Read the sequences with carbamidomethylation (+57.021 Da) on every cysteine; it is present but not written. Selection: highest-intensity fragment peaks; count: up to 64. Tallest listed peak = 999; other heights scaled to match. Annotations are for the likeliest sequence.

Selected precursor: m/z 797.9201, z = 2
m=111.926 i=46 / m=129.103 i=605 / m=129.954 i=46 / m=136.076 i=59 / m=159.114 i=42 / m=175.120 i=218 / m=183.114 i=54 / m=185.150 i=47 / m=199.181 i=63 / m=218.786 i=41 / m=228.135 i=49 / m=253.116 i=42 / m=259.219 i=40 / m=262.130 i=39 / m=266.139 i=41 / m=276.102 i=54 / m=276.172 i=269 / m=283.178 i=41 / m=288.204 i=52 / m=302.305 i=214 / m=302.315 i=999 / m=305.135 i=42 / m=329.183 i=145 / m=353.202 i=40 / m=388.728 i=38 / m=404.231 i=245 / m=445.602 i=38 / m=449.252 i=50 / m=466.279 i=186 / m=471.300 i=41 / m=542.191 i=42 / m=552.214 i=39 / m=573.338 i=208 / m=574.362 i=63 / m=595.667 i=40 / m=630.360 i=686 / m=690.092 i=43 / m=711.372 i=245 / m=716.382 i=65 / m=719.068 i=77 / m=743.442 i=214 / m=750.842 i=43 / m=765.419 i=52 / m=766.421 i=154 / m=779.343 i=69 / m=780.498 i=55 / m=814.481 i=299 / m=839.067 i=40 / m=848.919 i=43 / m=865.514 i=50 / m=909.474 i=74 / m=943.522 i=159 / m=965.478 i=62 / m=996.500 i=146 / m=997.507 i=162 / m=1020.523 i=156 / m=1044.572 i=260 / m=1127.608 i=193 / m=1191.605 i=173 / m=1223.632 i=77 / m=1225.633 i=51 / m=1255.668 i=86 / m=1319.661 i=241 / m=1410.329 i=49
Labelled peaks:
| m/z | ion |
|---|---|
| 175.120 | y1 |
| 288.204 | y2 |
| 573.338 | y5 |
| 630.360 | y6 |
| 743.442 | y7 |
| 814.481 | y8 |
| 943.522 | y9 |
| 1044.572 | y10 |
| 1191.605 | y11 |
| 1319.661 | y12 |
| 276.172 | b2 |
| 404.231 | b3 |
| 965.478 | b8 |
| 1127.608 | y11-CH4SO |
| 1255.668 | y12-CH4SO |
Suggested sequence: FKQM[Oxidation]TEALGPSTIR
Certainty: 99%
Modifications: oxidation on M4
Chemical formula: C69H115N19O22S
Theoretical neutral mass: 1593.8185 Da
Explained intensity: 41%
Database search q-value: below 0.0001
Source protein: Major vault protein (MVP, Q3SYU9)
Position in protein: 795-808
Protein's organism: Bos taurus
Precursor neutral mass: 1593.826 Da
Residues whose order the peaks leave open: F1-K2, P10-T12

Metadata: The analysed material came from Bos taurus. Pooled oocytes lysed in 8 M urea, reduced, alkylated, trypsin digested, desalted on Oasis HLB; nanoAcquity UPLC with a T3 HSS C18 column and a 155 min gradient; Q Exactive HF, DDA Top20. Recorded for this sample: material: in vitro matured oocytes (pool of 200). Protease used: trypsin.